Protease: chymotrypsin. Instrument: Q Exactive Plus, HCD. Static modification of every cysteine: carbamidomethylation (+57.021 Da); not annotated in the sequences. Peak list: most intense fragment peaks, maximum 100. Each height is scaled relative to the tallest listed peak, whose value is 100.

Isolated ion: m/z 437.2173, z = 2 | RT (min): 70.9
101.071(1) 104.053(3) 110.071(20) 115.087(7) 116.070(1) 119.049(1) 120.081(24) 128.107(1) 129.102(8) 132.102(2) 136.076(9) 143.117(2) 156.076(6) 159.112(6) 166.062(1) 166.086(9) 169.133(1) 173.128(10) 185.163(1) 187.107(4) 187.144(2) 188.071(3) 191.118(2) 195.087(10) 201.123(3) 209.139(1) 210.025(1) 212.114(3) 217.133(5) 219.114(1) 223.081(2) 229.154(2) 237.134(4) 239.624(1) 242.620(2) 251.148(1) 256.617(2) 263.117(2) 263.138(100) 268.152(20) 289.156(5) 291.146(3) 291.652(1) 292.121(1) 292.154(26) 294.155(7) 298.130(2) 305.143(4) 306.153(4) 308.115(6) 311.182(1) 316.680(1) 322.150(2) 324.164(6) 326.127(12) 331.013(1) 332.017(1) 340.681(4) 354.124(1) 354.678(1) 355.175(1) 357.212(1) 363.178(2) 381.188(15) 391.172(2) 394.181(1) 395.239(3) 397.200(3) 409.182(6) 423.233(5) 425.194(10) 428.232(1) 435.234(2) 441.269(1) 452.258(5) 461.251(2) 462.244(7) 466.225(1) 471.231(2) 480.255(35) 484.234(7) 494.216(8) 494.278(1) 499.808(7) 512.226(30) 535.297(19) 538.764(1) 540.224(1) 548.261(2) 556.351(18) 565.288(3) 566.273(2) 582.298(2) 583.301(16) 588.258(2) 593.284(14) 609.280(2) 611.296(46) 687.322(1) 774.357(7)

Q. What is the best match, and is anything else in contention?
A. VSVHGMPF
Conf.: 99%

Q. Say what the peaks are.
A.
104.05,immonium M
110.07,immonium H
120.08,immonium F
159.11,a2+
166.09,y1+
187.11,b2+
195.09,int. HG
209.14,int. VH-CO
237.13,int. VH
263.14,y2+
294.16,int. VHG
306.15,b6++
324.16,int. SVH
326.13,int. HGM
354.68,b7++
381.19,int. SVHG
394.18,y3+
395.24,a4+
423.23,b4+
425.19,int. VHGM
452.26,a5+
462.24,b5-H2O+
480.26,b5+
583.30,a6+
588.26,y5+
593.28,b6-H2O+
611.30,b6+
687.32,y6+
774.36,y7+

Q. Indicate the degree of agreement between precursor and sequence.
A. By calculation the m/z is 437.2180, which means an error of -1.6 ppm.

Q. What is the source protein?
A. RNA-binding protein 12 (RBM12, Q9NTZ6), residues 306 to 313.

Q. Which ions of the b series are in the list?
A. b2, b4, b5, b6 and b7.

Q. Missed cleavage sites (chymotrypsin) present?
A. It has none.